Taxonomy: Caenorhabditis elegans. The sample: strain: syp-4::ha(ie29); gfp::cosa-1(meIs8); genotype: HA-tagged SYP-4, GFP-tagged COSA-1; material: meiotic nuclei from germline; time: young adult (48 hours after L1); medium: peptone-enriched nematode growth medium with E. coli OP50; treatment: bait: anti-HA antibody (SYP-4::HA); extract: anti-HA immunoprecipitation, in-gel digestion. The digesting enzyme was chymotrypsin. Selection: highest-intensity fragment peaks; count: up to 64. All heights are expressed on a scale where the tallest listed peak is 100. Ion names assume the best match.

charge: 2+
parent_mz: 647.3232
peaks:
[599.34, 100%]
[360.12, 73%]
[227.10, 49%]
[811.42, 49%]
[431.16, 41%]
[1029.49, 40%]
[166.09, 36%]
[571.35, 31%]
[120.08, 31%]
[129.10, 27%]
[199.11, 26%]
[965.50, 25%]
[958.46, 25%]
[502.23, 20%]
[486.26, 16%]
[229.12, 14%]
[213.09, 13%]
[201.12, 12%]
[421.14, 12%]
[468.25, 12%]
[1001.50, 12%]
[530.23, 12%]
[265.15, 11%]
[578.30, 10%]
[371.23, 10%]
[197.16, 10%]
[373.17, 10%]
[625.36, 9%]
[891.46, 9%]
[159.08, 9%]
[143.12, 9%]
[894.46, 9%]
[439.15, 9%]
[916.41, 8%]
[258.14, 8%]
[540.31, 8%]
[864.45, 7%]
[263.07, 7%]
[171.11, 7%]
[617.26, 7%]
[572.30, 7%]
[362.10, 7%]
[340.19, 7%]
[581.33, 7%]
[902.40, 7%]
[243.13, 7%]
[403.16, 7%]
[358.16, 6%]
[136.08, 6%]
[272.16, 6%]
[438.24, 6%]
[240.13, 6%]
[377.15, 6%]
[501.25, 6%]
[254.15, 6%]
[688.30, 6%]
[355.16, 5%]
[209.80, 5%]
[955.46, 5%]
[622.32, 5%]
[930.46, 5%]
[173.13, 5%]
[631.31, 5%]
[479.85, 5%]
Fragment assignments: y(1)+ = 166.09, y(2)+ = 265.15, b(2)+ = 258.14, b(3)+ = 373.17, b(4)+ = 486.26, b(5)+ = 599.34, b(7)+ = 811.42, b(8)+ = 958.46, b(9)+ = 1029.49, y(6)-CH4SO+ = 631.31, b(2)-H2O+ = 240.13, b(3)-H2O+ = 355.16, b(4)-H2O+ = 468.25, b(5)-H2O+ = 581.33, b(6)-NH3++ = 340.19, b(8)-CH4SO+ = 894.46, b(9)-CH4SO+ = 965.50, a(5)+ = 571.35, a(8)+ = 930.46, a(9)+ = 1001.50, int(EDL) = 358.16, int(PDM[Oxidation]) = 360.12, int(PDM[Oxidation]A) = 431.16, int(PDM[Oxidation]AV) = 530.23, F immonium = 120.08
Peptide: KEDLLPDM[Oxidation]AVF 99%
Mods: oxidation on M8
Molecular formula: C58H92N12O19S
Error: -0.3 ppm
Cleavages seen: 8 of 10
From protein: Isobutyryl-CoA dehydrogenase, mitochondrial (acdh-9, Q95YB2)
Protein's organism: Caenorhabditis elegans